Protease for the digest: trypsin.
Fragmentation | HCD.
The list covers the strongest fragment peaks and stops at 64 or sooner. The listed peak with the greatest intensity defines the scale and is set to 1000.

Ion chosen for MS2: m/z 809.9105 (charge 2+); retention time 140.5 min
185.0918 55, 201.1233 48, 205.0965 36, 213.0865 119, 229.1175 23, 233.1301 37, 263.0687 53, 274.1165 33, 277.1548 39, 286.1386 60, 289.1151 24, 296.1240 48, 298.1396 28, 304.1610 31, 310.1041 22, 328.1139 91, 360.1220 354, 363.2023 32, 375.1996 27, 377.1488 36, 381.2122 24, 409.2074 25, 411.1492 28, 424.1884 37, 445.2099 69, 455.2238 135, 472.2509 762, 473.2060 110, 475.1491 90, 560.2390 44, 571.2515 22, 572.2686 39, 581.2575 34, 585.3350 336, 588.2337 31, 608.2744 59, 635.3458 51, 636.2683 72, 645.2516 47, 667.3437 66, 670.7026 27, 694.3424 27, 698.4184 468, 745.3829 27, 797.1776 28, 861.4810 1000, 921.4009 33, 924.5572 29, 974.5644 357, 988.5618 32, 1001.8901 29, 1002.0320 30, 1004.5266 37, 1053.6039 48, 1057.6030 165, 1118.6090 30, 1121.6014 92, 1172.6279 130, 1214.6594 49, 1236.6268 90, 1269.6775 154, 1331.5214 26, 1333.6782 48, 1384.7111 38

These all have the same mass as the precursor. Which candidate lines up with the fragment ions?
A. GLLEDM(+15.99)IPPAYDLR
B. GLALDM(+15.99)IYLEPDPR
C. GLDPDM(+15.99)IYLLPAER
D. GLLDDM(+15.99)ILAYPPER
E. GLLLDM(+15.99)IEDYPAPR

Selected: C, GLDPDM(+15.99)IYLLPAER.

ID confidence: high
Peak assignments: 185.0918: internal DP-28, 201.1233: internal LD-28, 213.0865: internal DP, 229.1175: internal LD, 263.0687: internal DM(+15.99), 277.1548: internal IY, 286.1386: b3, 298.1396: internal PAE, 304.1610: y2, 328.1139: internal DPD, 360.1220: internal PDM(+15.99), 375.1996: y3, 424.1884: internal M(+15.99)IY, 455.2238: y4-17, 472.2509: y4, 473.2060: internal PDM(+15.99)I, 475.1491: internal DPDM(+15.99), 581.2575: b6-64, 585.3350: y5, 635.3458: y11-64(2+), 636.2683: internal PDM(+15.99)IY, 645.2516: b6, 667.3437: y11(2+), 694.3424: b7-64, 698.4184: y6, 861.4810: y7, 921.4009: b8, 974.5644: y8, 1057.6030: y9-64, 1121.6014: y9, 1172.6279: y10-64, 1236.6268: y10, 1269.6775: y11-64, 1333.6782: y11, 1384.7111: y12-64